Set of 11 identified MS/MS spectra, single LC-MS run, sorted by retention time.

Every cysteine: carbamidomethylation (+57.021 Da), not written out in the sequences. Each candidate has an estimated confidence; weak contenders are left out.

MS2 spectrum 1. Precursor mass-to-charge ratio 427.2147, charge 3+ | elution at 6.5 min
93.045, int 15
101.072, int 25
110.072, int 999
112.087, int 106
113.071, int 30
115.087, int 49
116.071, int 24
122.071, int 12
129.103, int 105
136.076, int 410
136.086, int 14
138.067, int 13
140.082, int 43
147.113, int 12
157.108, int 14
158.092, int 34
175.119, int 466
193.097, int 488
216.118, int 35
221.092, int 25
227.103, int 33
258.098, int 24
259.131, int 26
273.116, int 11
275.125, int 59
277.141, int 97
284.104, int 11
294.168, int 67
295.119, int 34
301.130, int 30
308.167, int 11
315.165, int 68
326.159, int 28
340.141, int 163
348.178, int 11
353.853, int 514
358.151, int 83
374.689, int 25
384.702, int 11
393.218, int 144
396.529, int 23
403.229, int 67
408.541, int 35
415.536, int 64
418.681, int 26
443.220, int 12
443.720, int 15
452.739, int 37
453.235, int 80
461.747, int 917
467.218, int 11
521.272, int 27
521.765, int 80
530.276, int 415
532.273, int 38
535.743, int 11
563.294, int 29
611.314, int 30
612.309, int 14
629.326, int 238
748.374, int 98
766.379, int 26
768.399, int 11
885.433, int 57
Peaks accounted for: 175.119 y_1 +R, 403.229 y_3 +LD, 532.273 y_4 +E, 629.326 y_5 +P, 315.165 y_5²⁺, 393.218 y_6²⁺ +R, 461.747 y_7²⁺ +H, 308.167 y_7³⁺, 530.276 y_8²⁺ +H, 353.853 y_8³⁺, 221.092 b_2 +GY, 358.151 b_3 +H, 326.159 b_5²⁺ +HR, 374.689 b_6²⁺ +P, 157.108 y_1-H2O, 158.092 y_1-NH3, 273.116 y_2-NH3, 611.314 y_5-H2O, 768.399 y_6-NH3, 384.702 y_6-NH3²⁺, 452.739 y_7-H2O²⁺, 453.235 y_7-NH3²⁺, 521.272 y_8-H2O²⁺, 521.765 y_8-NH3²⁺, 340.141 b_3-H2O, 193.097 a_2, 227.103 int PE, 275.125 int HH, 294.168 int HR, 301.130 int YH, 110.072 imm. H, 112.087 imm. R-NH3, 136.076 imm. Y
Best hit: GYHHRPELDR
Certainty: high, 99%
Modified residues: none; Calculated monoisotopic mass: 1278.6218 Da; Cleavages seen: 7 of 9

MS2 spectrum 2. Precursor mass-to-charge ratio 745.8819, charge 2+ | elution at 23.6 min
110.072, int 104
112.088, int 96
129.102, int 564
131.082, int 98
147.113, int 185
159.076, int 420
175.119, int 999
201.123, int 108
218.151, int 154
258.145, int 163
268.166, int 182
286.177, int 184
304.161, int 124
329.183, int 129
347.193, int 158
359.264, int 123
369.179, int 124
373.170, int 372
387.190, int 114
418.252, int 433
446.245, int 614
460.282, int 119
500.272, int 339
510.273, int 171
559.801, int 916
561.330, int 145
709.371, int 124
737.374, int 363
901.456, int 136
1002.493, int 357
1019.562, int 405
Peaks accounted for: 175.119 y_1 +R, 418.252 y_3 +SR, 559.801 y_10²⁺, 159.076 b_2 +SA, 258.145 b_3 +V, 373.170 b_4 +D, 901.456 y_8-NH3, 1002.493 y_9-NH3, 131.082 a_2, 737.374 p-NH3²⁺, 201.123 int VT, 329.183 int VTQ, 112.088 imm. R-NH3
Best hit: SAVDVTGVTQDSRR
Certainty: fairly high, 90%
Modified residues: none; Calculated monoisotopic mass: 1489.7485 Da; Cleavages seen: 5 of 13

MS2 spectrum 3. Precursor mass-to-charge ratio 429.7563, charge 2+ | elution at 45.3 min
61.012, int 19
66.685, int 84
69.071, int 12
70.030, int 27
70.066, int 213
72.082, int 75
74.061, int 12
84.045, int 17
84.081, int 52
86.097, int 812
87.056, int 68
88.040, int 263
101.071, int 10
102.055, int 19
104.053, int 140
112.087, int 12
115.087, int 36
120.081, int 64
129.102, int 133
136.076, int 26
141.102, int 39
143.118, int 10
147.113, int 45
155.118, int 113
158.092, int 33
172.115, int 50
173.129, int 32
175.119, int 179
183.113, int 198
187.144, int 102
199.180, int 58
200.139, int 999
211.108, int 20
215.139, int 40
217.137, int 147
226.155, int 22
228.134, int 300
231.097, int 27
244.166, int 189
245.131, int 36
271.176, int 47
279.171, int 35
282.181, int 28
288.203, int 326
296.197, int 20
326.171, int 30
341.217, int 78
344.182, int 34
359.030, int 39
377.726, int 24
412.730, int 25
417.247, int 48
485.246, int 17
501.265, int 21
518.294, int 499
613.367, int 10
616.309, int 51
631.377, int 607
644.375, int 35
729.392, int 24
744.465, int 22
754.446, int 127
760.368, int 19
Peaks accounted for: 175.119 y_1 +R, 288.203 y_2 +I, 417.247 y_3 +E, 518.294 y_4 +T, 631.377 y_5 +I, 744.465 y_6 +L, 228.134 b_2 +NL, 341.217 b_3 +I, 158.092 y_1-NH3, 271.176 y_2-NH3, 501.265 y_4-NH3, 613.367 y_5-H2O, 211.108 b_2-NH3, 87.056 a_1, 200.139 a_2, 187.144 int IT-CO, 215.139 int IT, 231.097 int TE, 326.171 int ITE-H2O, 344.182 int ITE, 74.061 imm. T, 84.045 imm. E-H2O, 86.097 imm. L/I, 102.055 imm. E, 112.087 imm. R-NH3
Best hit: NLITEIR
Certainty: high, 99%
Modified residues: none; Calculated monoisotopic mass: 857.4971 Da; Cleavages seen: 6 of 6

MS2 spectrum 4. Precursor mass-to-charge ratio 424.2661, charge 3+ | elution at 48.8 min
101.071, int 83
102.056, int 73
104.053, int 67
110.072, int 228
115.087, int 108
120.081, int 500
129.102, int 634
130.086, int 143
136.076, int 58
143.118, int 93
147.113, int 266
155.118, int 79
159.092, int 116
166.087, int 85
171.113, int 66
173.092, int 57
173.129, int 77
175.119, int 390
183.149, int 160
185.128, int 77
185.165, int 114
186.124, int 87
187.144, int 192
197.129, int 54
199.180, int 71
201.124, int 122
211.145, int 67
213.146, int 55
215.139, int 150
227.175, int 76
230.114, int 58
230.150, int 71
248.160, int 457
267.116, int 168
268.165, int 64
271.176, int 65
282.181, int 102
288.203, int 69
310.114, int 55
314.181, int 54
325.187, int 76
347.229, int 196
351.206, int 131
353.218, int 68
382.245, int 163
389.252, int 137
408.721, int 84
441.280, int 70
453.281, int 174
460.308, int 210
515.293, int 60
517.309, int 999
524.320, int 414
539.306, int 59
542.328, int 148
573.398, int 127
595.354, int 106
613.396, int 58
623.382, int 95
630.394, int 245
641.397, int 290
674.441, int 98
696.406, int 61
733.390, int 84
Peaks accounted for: 175.119 y_1 +R, 288.203 y_2 +L, 389.252 y_3 +T, 517.309 y_5 +GA, 630.394 y_6 +L, 441.280 b_4, 542.328 b_5 +T, 641.397 b_6 +V, 271.176 y_2-NH3, 186.124 y_3-H2O²⁺, 120.081 b_2-H2O²⁺, 353.218 b_3-NH3, 524.320 b_5-H2O, 623.382 b_6-H2O, 230.114 int GAT, 101.071 imm. Q
Best hit: KQLATVLGATLR
Certainty: high, 99%
Modified residues: none; Calculated monoisotopic mass: 1269.7769 Da; Cleavages seen: 7 of 11

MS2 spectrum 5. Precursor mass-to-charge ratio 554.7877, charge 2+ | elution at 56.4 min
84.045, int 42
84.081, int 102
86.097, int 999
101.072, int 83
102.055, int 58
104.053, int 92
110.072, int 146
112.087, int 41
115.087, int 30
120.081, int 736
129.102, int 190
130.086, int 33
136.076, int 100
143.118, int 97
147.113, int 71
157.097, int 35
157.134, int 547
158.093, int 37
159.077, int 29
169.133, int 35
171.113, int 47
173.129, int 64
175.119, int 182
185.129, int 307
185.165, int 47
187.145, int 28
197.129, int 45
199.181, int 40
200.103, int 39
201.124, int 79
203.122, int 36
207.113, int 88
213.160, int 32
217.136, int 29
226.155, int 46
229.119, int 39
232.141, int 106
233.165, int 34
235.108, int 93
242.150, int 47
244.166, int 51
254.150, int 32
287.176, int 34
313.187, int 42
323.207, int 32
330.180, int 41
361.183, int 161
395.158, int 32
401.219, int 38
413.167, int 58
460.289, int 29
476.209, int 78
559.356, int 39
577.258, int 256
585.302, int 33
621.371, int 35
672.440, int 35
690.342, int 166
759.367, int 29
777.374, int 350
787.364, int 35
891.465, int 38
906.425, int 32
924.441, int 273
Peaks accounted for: 175.119 y_1 +R, 232.141 y_2 +G, 361.183 y_3 +E, 476.209 y_4 +D, 577.258 y_5 +T, 690.342 y_6 +L, 777.374 y_7 +S, 924.441 y_8 +F, 185.129 b_2 +AL, 158.093 y_1-NH3, 759.367 y_7-H2O, 906.425 y_8-H2O, 401.219 b_4-H2O, 157.134 a_2, 173.129 int SL-CO, 201.124 int SL, 207.113 int FS-CO, 235.108 int FS, 84.045 imm. E-H2O, 86.097 imm. L/I, 102.055 imm. E, 112.087 imm. R-NH3, 120.081 imm. F
Best hit: ALFSLTDEGR
Certainty: high, 99%
Modified residues: none; Calculated monoisotopic mass: 1107.5560 Da; Cleavages seen: 8 of 9

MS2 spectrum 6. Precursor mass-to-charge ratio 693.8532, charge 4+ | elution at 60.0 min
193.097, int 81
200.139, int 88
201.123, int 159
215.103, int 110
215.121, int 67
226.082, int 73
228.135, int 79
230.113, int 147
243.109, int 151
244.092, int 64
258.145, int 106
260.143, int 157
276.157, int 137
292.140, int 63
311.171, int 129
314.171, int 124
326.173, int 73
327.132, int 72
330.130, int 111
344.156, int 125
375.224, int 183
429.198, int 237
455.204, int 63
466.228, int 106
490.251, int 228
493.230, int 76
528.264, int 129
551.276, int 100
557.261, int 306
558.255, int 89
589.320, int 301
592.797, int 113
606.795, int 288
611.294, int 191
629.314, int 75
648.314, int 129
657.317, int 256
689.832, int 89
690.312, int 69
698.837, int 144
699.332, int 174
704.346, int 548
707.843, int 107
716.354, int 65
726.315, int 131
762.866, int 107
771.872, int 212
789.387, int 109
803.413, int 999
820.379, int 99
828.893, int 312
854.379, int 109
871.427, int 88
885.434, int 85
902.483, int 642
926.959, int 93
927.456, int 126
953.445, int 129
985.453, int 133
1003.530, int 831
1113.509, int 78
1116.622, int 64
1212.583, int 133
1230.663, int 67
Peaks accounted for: 276.157 y_2 +EK, 375.224 y_3 +V, 490.251 y_4 +D, 589.320 y_5 +V, 704.346 y_6 +D, 803.413 y_7 +V, 902.483 y_8 +V, 1003.530 y_9 +T, 1116.622 y_10 +L, 1230.663 y_11 +N, 260.143 b_2 +KM, 551.276 b_5 +PGH, 985.453 b_9, 493.230 b_9²⁺, 1113.509 b_10 +Q, 557.261 b_10²⁺, 1212.583 b_11 +V, 606.795 b_11²⁺, 657.317 b_12²⁺ +T, 707.843 b_13²⁺ +T, 771.872 b_14²⁺ +Q, 828.893 b_15²⁺ +N, 885.434 b_16²⁺ +L, 258.145 y_2-H2O, 648.314 b_12-H2O²⁺, 698.837 b_13-H2O²⁺, 699.332 b_13-NH3²⁺, 762.866 b_14-H2O²⁺, 820.379 b_15-NH3²⁺, 926.959 b_17-H2O²⁺, 200.139 int QV-CO, 201.123 int VT, 215.103 int VD, 228.135 int QV, 230.113 int TQ, 243.109 int QN, 244.092 int DQ, 292.140 int PGH, 314.171 int VVD, 330.130 int DVD, 344.156 int TQN, 429.198 int VDVD, 455.204 int PGHY, 611.294 int PGHYGV, 927.456 b_17-H2O²⁺ iso1
Best hit: KMPGHYGVDQVTTQNLTVVDVDVEK
Certainty: high, 99%
Modified residues: none; Calculated monoisotopic mass: 2771.3800 Da; Cleavages seen: 17 of 24

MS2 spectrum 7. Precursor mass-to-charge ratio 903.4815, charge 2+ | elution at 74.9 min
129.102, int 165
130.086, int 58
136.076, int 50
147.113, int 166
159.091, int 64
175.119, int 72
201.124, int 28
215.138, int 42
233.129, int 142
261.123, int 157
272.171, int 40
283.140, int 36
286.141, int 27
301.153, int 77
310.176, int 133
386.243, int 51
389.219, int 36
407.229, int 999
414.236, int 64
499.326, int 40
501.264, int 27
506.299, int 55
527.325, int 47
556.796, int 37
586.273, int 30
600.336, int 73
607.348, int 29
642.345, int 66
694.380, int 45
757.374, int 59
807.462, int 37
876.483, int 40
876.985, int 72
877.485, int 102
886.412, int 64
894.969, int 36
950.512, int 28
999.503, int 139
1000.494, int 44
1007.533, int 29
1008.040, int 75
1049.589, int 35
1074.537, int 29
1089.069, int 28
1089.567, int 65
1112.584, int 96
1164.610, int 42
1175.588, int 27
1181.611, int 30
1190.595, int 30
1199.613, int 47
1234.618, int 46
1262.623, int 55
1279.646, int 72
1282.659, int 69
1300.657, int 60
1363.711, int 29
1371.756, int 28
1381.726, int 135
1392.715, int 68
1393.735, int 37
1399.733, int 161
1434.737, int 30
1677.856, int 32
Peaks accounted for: 147.113 y_1 +K, 310.176 y_2 +Y, 407.229 y_3 +P, 506.299 y_4 +V, 607.348 y_5 +T, 694.380 y_6 +S, 807.462 y_7 +L, 1049.589 y_9 +EL, 1164.610 y_10 +D, 1279.646 y_11 +D, 1392.715 y_12 +L, 1677.856 y_15 +GDI, 301.153 b_3 +KGD, 414.236 b_4 +I, 527.325 b_5 +L, 642.345 b_6 +D, 757.374 b_7 +D, 886.412 b_8 +E, 999.503 b_9 +L, 1112.584 b_10 +L, 556.796 b_10²⁺, 1199.613 b_11 +S, 1300.657 b_12 +T, 1399.733 b_13 +V, 129.102 y_1-H2O, 130.086 y_1-NH3, 389.219 y_3-H2O, 1262.623 y_11-NH3, 283.140 b_3-H2O, 1181.611 b_11-H2O, 1282.659 b_12-H2O, 1381.726 b_13-H2O, 386.243 a_4, 499.326 a_5, 894.969 p-NH3²⁺, 201.124 int LS, 233.129 int PY-CO, 261.123 int PY, 286.141 int GDI, 136.076 imm. Y
Best hit: KGDILDDELLSTVPYK
Certainty: high, 99%
Modified residues: none; Calculated monoisotopic mass: 1804.9458 Da; Cleavages seen: 14 of 15

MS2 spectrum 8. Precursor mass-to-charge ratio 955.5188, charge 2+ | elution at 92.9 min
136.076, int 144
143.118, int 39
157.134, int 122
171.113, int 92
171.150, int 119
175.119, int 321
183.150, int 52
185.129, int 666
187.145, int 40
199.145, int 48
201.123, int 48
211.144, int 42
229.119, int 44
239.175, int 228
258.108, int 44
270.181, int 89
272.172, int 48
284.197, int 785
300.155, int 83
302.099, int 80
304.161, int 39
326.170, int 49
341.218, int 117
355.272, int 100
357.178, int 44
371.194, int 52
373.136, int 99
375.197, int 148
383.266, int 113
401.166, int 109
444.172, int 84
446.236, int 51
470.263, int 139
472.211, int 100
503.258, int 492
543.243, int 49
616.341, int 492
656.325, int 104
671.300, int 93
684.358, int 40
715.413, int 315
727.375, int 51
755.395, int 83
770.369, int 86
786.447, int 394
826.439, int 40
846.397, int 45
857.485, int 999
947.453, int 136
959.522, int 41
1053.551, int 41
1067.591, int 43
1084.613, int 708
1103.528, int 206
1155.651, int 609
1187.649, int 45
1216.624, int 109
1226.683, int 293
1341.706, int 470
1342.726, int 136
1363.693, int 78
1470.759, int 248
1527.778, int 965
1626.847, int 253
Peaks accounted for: 175.119 y_1 +R, 304.161 y_2 +E, 375.197 y_3 +A, 446.236 y_4 +A, 503.258 y_5 +G, 616.341 y_6 +L, 715.413 y_7 +V, 786.447 y_8 +A, 857.485 y_9 +A, 1084.613 y_11 +QV, 1155.651 y_12 +A, 1226.683 y_13 +A, 1341.706 y_14 +D, 1470.759 y_15 +E, 1527.778 y_16 +G, 1626.847 y_17 +V, 185.129 b_2 +LA, 284.197 b_3 +V, 383.266 b_4 +V, 684.358 b_7 +GED, 755.395 b_8 +A, 826.439 b_9 +A, 1053.551 b_11 +QV, 470.263 y_10-NH3²⁺, 1067.591 y_11-NH3, 727.375 y_15-NH3²⁺, 157.134 a_2, 355.272 a_4, 143.118 int AV-CO, 171.113 int AV, 171.150 int VV-CO, 199.145 int VV, 258.108 int DAA, 270.181 int AVV, 302.099 int GED, 341.218 int VAAV, 373.136 int GEDA, 401.166 int VGED
Best hit: LAVVGEDAAQVAAVLGAAER
Certainty: high, 99%
Modified residues: none; Calculated monoisotopic mass: 1909.0269 Da; Cleavages seen: 17 of 19

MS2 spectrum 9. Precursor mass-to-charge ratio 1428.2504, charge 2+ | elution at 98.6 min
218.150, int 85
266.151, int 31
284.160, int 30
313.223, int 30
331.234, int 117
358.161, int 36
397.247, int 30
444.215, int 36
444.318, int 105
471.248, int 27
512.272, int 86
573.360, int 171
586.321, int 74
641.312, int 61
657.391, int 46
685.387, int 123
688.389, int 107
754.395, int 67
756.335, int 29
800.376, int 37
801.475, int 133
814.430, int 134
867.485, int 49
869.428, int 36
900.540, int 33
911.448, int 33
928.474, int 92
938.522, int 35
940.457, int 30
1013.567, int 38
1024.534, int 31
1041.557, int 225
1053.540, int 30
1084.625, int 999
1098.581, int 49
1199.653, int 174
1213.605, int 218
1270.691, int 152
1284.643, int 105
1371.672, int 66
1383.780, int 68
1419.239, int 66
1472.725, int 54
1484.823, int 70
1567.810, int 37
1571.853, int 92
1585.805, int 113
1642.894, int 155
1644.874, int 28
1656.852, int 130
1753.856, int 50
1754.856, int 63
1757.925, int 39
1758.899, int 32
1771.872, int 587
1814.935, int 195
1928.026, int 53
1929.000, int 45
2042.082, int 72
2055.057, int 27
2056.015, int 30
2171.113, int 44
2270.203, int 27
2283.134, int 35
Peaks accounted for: 218.150 y_2 +AK, 331.234 y_3 +L, 444.318 y_4 +L, 573.360 y_5 +E, 688.389 y_6 +D, 801.475 y_7 +L, 900.540 y_8 +V, 1084.625 y_10 +PS, 1199.653 y_11 +D, 1270.691 y_12 +A, 1383.780 y_13 +L, 1484.823 y_14 +T, 1571.853 y_15 +S, 1642.894 y_16 +A, 1757.925 y_17 +D, 1814.935 y_18 +G, 1928.026 y_19 +L, 2042.082 y_20 +N, 2171.113 y_21 +E, 313.223 b_3 +KIA, 586.321 b_6 +SGE, 685.387 b_7 +V, 814.430 b_8 +E, 928.474 b_9 +N, 1041.557 b_10 +L, 1098.581 b_11 +G, 1213.605 b_12 +D, 1284.643 b_13 +A, 1371.672 b_14 +S, 1472.725 b_15 +T, 1585.805 b_16 +L, 1656.852 b_17 +A, 1771.872 b_18 +D, 2283.134 b_23, 911.448 b_9-NH3, 1024.534 b_10-NH3, 1567.810 b_16-H2O, 1753.856 b_18-H2O, 1754.856 b_18-NH3, 657.391 a_7, 1013.567 a_10, 1419.239 p-H2O²⁺, 266.151 int PSV-H2O, 284.160 int PSV, 358.161 int EVE, 397.247 int PSVL, 471.248 int LDEL, 512.272 int PSVLD, 641.312 int PSVLDE
Best hit: KIASGEVENLGDASTLADPSVLDELLAK
Certainty: high, 99%
Modified residues: none; Calculated monoisotopic mass: 2854.4811 Da; Cleavages seen: 21 of 27

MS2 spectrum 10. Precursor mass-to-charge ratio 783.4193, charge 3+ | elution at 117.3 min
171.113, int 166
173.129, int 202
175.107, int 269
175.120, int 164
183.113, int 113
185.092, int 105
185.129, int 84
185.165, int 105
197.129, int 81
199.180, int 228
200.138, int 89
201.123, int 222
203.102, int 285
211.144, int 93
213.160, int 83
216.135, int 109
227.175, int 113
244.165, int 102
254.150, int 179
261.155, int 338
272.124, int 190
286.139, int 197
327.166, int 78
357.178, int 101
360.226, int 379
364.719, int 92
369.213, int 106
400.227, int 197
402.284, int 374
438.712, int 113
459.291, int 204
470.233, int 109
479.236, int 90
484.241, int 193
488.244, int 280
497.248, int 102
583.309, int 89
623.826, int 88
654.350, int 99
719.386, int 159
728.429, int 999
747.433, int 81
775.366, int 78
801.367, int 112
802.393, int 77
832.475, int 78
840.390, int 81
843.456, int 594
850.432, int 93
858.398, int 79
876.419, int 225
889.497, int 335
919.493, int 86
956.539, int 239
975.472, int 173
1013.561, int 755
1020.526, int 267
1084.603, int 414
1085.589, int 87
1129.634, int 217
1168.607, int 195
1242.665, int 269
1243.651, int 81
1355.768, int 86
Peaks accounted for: 261.155 y_3 +GGK, 360.226 y_4 +V, 459.291 y_5 +V, 728.429 y_8 +PTA, 364.719 y_8²⁺, 843.456 y_9 +D, 956.539 y_10 +L, 1013.561 y_11 +G, 1084.603 y_12 +A, 1242.665 y_14 +SA, 203.102 b_2 +TT, 185.092 b_2-H2O, 286.139 b_3-H2O, 775.366 b_8-H2O, 876.419 b_9-H2O, 975.472 b_10-H2O, 175.107 a_2, 171.113 int VA, 173.129 int TV-CO, 183.113 int TV-H2O, 185.165 int VL-CO, 201.123 int TV, 213.160 int VL, 357.178 int AGLD, 369.213 int PTAV
Best hit: TTTTSMVATVLSAAGLDPTAVVGGK
Certainty: fairly high, 90%
Modified residues: none; Calculated monoisotopic mass: 2347.2305 Da; Cleavages seen: 10 of 24

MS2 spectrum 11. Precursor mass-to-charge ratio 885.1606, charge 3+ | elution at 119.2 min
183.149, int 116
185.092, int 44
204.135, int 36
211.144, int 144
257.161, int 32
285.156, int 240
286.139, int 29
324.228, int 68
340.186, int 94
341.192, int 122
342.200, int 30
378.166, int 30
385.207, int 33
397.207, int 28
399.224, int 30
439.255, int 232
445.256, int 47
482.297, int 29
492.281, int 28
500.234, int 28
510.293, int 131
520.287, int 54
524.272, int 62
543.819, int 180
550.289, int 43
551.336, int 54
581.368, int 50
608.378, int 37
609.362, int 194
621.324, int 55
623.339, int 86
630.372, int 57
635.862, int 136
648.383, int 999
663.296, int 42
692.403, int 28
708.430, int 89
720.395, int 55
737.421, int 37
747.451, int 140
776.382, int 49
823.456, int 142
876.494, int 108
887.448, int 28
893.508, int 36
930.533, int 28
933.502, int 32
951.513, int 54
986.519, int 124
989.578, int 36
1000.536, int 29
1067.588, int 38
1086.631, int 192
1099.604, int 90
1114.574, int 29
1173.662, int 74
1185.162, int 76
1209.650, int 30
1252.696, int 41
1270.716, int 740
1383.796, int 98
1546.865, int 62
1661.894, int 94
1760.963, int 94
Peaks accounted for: 204.135 y_2 +GK, 341.192 y_3 +H, 648.383 y_6 +PPI, 747.451 y_7 +V, 876.494 y_8 +E, 989.578 y_9 +L, 1086.631 y_10 +P, 543.819 y_10²⁺, 1173.662 y_11 +S, 1270.716 y_12 +P, 635.862 y_12²⁺, 1383.796 y_13 +L, 692.403 y_13²⁺, 1546.865 y_14 +Y, 1661.894 y_15 +D, 1760.963 y_16 +V, 1185.162 y_22²⁺, 285.156 b_3 +GVQ, 608.378 b_6 +PLL, 893.508 b_9 +DAV, 1252.696 y_12-H2O, 257.161 a_3, 183.149 int PL-CO, 185.092 int PS, 211.144 int PL, 286.139 int DAV, 324.228 int PLL, 340.186 int PLE, 342.200 int LLD, 378.166 int VDY, 385.207 int DAVV, 399.224 int LDAV, 439.255 int PLLD, 445.256 int PPIH, 510.293 int PLLDA, 524.272 int PSPLE, 609.362 int PLLDAV, 623.339 int PSPLEV
Best hit: GVQPLLDAVVDYLPSPLEVPPIHGK
Certainty: high, 99%
Modified residues: none; Calculated monoisotopic mass: 2652.4527 Da; Cleavages seen: 15 of 24

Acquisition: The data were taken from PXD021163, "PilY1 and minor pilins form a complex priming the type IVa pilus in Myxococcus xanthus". The sample was prepared from Myxococcus xanthus DK 1622. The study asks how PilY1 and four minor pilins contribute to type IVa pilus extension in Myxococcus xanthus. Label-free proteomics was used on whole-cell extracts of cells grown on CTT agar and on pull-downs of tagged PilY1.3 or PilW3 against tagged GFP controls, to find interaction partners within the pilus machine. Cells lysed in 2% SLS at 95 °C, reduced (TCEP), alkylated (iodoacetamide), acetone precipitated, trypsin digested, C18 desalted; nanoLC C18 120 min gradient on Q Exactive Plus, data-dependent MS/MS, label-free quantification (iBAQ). Recorded for this sample: strain: DK1622 derivative. Proteins were proteolysed with trypsin.